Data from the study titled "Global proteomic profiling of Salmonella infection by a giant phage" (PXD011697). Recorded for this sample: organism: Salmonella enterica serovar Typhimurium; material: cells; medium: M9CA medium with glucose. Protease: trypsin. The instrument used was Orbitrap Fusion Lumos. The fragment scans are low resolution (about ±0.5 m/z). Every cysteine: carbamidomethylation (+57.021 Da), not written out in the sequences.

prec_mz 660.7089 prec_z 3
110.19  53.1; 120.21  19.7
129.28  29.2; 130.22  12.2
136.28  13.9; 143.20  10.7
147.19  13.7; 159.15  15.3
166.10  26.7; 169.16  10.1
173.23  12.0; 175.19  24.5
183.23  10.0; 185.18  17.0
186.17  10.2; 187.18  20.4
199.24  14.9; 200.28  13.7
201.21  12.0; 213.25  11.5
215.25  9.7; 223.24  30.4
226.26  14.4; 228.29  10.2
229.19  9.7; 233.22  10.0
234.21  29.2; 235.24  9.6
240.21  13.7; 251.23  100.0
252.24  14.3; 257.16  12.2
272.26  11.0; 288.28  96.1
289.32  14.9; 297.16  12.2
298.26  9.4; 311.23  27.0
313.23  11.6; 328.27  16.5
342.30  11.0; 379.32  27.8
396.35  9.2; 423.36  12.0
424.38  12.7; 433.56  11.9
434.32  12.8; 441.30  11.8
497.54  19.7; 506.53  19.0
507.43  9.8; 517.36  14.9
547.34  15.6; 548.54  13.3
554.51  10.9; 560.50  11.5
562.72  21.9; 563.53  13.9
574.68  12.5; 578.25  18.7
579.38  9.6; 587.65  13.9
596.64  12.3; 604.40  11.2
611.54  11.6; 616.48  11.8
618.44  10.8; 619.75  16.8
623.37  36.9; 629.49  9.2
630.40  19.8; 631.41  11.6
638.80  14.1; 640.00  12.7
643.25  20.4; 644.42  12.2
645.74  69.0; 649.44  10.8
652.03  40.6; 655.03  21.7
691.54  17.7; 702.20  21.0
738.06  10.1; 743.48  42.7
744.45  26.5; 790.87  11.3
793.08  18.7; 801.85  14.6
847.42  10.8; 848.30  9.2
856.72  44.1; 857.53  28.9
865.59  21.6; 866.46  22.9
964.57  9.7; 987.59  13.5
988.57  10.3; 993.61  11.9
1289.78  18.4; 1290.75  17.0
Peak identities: 175.19 y(1), 288.28 y(2), 517.36 y(4), 630.40 y(5), 743.48 y(6), 856.72 y(7), 993.61 y(8), 497.54 y(8)²⁺, 1289.78 y(12), 645.74 y(12)²⁺, 702.20 y(13)²⁺, 865.59 y(16)²⁺, 623.37 y(17)³⁺, 251.23 b(2), 379.32 b(3), 691.54 b(6), 987.59 b(10), 233.22 b(2)-H2O, 223.24 a(2), 655.03 parent-H2O³⁺, 110.19 imm. H, 744.45 y(6) isotope, 857.53 y(7) isotope, 988.57 b(10) isotope, 1290.75 y(12) isotope
First choice: LHQQALPAGAHILINDLR (99%)
Matched intensity: 43%; Backbone bonds with an ion: 12 of 17; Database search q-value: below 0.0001; Observed mass: 1979.105 Da